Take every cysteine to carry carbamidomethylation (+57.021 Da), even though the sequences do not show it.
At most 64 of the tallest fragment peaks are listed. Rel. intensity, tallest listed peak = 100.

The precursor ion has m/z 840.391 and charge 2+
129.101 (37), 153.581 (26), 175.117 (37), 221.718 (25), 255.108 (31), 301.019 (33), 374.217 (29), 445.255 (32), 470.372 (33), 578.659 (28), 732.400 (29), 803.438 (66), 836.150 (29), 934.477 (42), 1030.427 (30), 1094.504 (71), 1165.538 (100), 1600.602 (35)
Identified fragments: 175.117 y1 | 374.217 y3 | 445.255 y4 | 732.400 y7 | 803.438 y8 | 934.477 y9 | 1094.504 y10 | 1165.538 y11 | 255.108 b4-18
Assignment: GGASLEACMASSIAQAR, confident
Modified residues: only the fixed ones | Calculated mass: 1678.7767 Da | Bond coverage: 8 of 16 | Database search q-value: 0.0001 | Protein: Putative 3-hydroxyisobutyrate dehydrogenase (NITMOv2_2331, A0A0K2GCR0) | Measured neutral mass: 1678.767 Da

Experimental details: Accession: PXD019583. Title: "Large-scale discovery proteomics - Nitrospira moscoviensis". The sample was prepared from Nitrospira moscoviensis. The sample: run type: fraction series; strain: M-1; genome: NZ_CP011801.1; material: cells; medium: NOB mineral salts medium with nitrite; setting: membrane bioreactor, steady state; extract: soluble protein fraction, high pH reversed-phase fractionated; fraction: high pH fraction 4. For digestion, trypsin was used. Spectra from Q Exactive.